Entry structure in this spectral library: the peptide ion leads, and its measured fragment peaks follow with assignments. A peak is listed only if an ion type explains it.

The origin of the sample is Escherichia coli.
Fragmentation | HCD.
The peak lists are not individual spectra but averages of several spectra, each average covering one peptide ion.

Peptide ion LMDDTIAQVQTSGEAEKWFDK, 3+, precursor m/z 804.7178
120.081 31 immonium F
129.102 44 y1-H2O
130.086 13 y1-NH3
147.113 21 y1
217.137 100 a2
245.132 22 b2
262.140 22 y2
299.172 11 internal-AQV
313.188 13 internal-IAQ
314.099 26 internal-DDT-H2O
332.109 33 internal-DDT
360.159 24 b3
362.102 10 internal-MDD
409.211 20 y3
445.194 16 internal-DDTI
576.234 10 b5
595.288 26 y4
723.384 16 y5
818.387 11 y14-NH3++
852.422 50 y6
862.420 21 y15++
923.464 13 y7
1084.513 14 y19++
1109.530 18 y9
1196.560 25 y10
1297.607 34 y11
1408.646 19 y12-NH3
1425.666 18 y12
1524.737 17 y13
Probability correct: 0.99

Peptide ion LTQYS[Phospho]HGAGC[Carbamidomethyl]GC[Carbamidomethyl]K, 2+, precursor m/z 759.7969
110.072 19 immonium H
129.103 25 y1-H2O
130.087 11 y1-NH3
133.043 6 immonium C(cam)
147.113 21 y1
187.144 16 a2
197.129 15 b2-H2O
215.139 11 b2
230.114 9 internal-TQ
307.144 14 y2
325.187 24 b3-H2O
343.198 7 b3
364.165 18 y3
423.671 5 y8++
458.182 9 y9-H3PO4++
524.194 8 y4
539.714 16 y10-H3PO4++
581.217 23 y5
603.743 10 y11-H3PO4++
643.726 5 y11-H2O++
644.221 6 y11-NH3++
652.255 12 y6
654.267 38 y12-H3PO4++
703.255 6 y12++
709.276 49 y7
710.809 100 prec-H3PO4++
712.343 7 b6-H3PO4
750.792 4 prec-H2O++
840.401 5 b8-H3PO4
846.336 22 y8
915.357 12 y9-H3PO4
1078.421 38 y10-H3PO4
1274.505 4 b12-H3PO4
Probability correct: 0.99